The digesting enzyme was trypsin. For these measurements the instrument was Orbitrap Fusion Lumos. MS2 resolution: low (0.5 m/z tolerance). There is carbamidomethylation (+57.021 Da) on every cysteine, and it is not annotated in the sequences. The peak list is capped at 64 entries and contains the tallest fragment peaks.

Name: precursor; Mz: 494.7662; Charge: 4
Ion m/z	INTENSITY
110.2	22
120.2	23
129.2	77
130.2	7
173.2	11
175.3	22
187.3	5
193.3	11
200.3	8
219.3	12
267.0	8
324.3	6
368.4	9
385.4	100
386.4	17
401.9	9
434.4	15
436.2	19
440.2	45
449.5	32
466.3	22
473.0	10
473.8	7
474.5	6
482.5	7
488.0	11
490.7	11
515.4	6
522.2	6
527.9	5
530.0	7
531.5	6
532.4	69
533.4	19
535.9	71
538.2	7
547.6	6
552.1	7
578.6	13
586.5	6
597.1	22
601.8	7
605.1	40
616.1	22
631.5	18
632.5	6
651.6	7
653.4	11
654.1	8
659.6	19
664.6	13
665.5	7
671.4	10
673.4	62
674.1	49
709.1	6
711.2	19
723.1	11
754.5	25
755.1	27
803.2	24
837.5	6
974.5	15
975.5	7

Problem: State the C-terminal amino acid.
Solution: Residue: arginine (R).

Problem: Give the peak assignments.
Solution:
175.3  y1
385.4  y3
193.3  y3++
532.4  y4
267.0  y4++
631.5  y5
597.1  y10++
436.2  y11+++
711.2  y12++
474.5  y12+++
754.5  y13++
803.2  y14++
535.9  y14+++
578.6  y15+++
173.2  b2
671.4  b7
527.9  b10++
605.1  b12++
673.4  b13++
723.1  b14++
368.4  y3-NH3
515.4  y4-NH3
664.6  b13-H2O++
449.5  b13+++ or b9++
653.4  b7-H2O or y11++
490.7  prec-H2O++++
110.2  imm(H)
120.2  imm(F)
386.4  y3 isotope
533.4  y4 isotope
632.5  y5 isotope

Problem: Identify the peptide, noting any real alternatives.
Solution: DGAKPSDLNRPGHVFPLR - 99%

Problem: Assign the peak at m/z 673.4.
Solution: At m/z 673.4: b13++, corresponding to the first 13 residues (DGAKPSDLNRPGH), charge 2+.